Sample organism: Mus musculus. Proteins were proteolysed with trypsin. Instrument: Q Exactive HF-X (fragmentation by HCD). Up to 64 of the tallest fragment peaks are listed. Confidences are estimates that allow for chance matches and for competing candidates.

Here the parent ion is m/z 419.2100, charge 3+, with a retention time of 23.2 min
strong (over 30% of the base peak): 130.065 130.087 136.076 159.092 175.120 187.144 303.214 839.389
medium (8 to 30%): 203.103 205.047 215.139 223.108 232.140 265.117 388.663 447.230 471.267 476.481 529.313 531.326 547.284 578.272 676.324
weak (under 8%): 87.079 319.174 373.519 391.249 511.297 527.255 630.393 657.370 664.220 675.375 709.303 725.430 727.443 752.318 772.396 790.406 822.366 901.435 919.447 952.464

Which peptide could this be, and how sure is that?
TTTIYEEDKR, very strong

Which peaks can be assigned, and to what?
ion	m/z
y1	175.12
imm. Y	136.08
y6	839.39
y2	303.21
y5	676.32
b2	203.10
y4	547.28
y7	952.46
y6-NH3	822.37

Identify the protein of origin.
Kinesin-like protein KIF23 (Kif23, E9Q5G3), residues 579 to 588.